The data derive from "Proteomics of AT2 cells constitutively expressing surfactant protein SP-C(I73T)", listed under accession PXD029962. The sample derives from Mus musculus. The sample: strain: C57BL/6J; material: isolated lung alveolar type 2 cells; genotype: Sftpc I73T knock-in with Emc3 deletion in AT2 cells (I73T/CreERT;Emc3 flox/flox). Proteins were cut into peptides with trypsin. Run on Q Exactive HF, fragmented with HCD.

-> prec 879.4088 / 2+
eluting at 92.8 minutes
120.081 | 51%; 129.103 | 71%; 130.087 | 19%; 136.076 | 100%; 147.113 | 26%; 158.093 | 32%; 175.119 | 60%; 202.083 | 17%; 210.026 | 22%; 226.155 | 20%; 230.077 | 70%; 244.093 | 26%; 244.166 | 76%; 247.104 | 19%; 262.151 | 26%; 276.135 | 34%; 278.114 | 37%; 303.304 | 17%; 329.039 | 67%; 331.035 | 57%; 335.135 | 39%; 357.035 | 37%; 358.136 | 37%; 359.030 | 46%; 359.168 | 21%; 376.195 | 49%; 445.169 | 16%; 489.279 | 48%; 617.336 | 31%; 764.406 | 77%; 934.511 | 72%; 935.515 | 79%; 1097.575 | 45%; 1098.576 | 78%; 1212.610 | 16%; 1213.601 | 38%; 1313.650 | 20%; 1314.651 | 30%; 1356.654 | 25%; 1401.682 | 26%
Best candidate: [+57.0215]-GDQSTDYGIFQINSR [70%]
Observed mass: 1756.803 Da
Peak identities: 120.08 [immonium F], 136.08 [immonium Y], 158.09 [y1-NH3], 175.12 [y1], 202.08 [a2], 230.08 [b2], 244.09 [DQ internal], 262.15 [y2], 276.14 [FQ internal], 358.14 [b3], 359.17 [y3-NH3], 376.20 [y3], 445.17 [b4], 489.28 [y4], 617.34 [y5], 764.41 [y6], 934.51 [y8], 935.52 [y8 isotope], 1097.58 [y9], 1212.61 [y10], 1313.65 [y11], 1314.65 [y11 isotope]